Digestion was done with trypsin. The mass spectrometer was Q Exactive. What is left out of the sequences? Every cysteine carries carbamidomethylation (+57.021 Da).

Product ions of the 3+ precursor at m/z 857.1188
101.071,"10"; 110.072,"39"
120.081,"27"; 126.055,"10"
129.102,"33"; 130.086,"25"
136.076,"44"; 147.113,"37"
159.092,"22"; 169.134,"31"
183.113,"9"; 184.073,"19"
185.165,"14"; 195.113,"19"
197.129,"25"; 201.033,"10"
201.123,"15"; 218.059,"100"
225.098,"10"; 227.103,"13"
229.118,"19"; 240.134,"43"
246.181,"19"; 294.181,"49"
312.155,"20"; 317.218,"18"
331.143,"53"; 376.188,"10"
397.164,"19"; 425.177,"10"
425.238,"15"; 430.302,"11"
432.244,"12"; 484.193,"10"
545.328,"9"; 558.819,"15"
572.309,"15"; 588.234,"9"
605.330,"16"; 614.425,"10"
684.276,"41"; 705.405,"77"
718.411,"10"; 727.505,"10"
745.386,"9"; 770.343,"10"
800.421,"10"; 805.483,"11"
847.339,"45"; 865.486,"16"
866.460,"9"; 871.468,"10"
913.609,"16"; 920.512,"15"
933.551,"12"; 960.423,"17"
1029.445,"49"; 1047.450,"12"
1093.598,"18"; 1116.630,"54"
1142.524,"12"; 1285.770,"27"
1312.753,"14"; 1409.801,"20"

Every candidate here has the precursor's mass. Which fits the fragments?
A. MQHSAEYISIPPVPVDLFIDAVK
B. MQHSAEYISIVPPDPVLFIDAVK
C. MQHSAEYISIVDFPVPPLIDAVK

A, MQHSAEYISIPPVPVDLFIDAVK.

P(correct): 99%
Explained peaks:
147.113  y1
246.181  y2
317.218  y3
432.244  y4
545.328  y5
805.483  y7
920.512  y8
1116.630  y10
558.819  y10^2+
1312.753  y12
1409.801  y13
705.405  y13^2+
397.164  b3
484.193  b4
684.276  b6
847.339  b7
960.423  b8
1047.450  b9
129.102  y1-18
130.086  y1-17
1029.445  b9-18
1142.524  b10-18
169.134  int(PV-28)
183.113  int(IS-18)
195.113  int(PP)
197.129  int(PV)
201.123  int(IS)
225.098  int(HS)
229.118  int(DL)
294.181  int(PPV)
312.155  int(PVD)
376.188  int(DLF)
425.177  int(HSAE)
425.238  int(PVDL)
572.309  int(PVDLF)
605.330  int(PPVPVD)
101.071  imm Q
110.072  imm H
120.081  imm F
136.076  imm Y